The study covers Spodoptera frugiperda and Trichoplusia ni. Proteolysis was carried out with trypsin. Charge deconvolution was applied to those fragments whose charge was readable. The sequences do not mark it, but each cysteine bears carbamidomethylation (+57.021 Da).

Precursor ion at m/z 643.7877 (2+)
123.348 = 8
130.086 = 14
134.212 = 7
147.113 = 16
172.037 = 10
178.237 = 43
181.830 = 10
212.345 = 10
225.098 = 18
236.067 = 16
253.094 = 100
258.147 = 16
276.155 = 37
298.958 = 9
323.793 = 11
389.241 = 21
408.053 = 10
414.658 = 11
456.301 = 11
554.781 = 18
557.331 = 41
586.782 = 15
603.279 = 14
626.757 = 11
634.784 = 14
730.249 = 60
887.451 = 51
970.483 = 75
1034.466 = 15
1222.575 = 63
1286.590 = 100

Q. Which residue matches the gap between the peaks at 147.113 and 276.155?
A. Gap 129.042: glutamate (E), residue mass 129.043.

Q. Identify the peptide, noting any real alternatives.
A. DHM(+15.99)DTNPALEK
Posterior probability: 99%

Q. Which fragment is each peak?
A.
mz,ion
147.113,y1 +K
276.155,y2 +E
389.241,y3 +L
557.331,y5 +PA
887.451,y8 +DTN
253.094,b2 +DH
730.249,b6
130.086,y1-17
258.147,y2-18
970.483,y9-64
225.098,a2
634.784,parent-18^2+

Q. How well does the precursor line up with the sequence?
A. The calculated m/z equals 643.7877; accordingly, the error equals 0.0 ppm.

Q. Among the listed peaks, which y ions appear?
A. y1, y2, y3, y5 and y8.

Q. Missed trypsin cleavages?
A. Zero.

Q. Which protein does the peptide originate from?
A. 60S acidic ribosomal protein P0 (LOC113492956, A0A7E5VDX7, Trichoplusia ni), residues 67 to 77.